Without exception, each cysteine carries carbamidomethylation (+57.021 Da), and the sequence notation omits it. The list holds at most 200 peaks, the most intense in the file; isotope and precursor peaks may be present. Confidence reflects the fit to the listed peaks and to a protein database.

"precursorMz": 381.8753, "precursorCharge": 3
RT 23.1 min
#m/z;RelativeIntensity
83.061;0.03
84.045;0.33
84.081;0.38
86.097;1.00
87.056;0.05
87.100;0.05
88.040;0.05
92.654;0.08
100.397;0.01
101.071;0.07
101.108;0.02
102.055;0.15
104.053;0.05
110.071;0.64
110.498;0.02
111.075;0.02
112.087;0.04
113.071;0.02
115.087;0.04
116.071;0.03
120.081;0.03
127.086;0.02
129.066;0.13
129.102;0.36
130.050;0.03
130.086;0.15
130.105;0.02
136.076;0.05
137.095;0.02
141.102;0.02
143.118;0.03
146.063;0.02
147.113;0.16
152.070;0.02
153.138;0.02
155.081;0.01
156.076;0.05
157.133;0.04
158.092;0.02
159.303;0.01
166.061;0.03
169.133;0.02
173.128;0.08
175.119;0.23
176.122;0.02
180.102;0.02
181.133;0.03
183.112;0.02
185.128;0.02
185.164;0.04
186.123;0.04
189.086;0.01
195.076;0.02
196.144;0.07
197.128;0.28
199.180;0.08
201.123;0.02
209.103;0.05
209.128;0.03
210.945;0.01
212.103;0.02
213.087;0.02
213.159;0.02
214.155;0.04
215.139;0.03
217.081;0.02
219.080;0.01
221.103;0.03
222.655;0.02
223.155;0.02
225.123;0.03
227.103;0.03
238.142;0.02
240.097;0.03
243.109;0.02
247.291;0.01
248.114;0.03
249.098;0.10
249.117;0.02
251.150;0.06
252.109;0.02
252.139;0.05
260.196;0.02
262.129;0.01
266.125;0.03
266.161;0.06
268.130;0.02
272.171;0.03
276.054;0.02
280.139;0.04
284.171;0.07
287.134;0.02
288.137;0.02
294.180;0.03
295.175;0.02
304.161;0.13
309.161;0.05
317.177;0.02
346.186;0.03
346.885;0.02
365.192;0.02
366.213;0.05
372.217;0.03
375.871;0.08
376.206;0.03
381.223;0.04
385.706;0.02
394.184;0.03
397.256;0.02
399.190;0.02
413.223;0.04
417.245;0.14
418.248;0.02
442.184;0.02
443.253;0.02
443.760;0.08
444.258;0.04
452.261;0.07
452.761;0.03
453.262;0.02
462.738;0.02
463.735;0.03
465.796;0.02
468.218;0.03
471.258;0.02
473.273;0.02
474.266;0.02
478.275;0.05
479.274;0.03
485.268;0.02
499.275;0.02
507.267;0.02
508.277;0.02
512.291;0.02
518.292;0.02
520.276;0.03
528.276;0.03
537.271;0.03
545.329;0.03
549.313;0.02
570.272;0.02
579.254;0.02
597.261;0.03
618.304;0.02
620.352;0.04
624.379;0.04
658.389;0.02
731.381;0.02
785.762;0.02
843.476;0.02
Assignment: QEARELIER
Estimated confidence: probable, 95%
Alternatives: none in contention
PTMs: none | Molecular formula: C47H82N16O17 | Theoretical neutral mass: 1142.6044 Da | Intensity explained: 32%
Ion assignments: 84.045 [imm. E-H2O] | 86.097 [imm. L/I] | 87.100 [imm. L/I M+1] | 101.071 [a1] | 102.055 [imm. E] | 112.087 [imm. R-NH3] | 158.092 [y1-NH3] | 175.119 [y1] | 176.122 [y1 M+1] | 209.128 [y3 2+] | 240.097 [b2-H2O] | 287.134 [y2-NH3] | 304.161 [y2] | 375.871 [precursor-H2O 3+] | 376.206 [precursor-H2O 3+ M+1] | 417.245 [y3] | 418.248 [y3 M+1] | 443.760 [y7 2+] | 444.258 [y7 2+ M+1] | 468.218 [b4-NH3] | 499.275 [y8-H2O 2+] | 508.277 [y8 2+] | 597.261 [b5-NH3]

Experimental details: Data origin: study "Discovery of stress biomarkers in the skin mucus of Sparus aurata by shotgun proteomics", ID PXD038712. Biological source: Sparus aurata. Sample conditions: material: skin mucus; treatment: hypoxia. The proteins had been digested by trypsin. MS instrument: Q Exactive.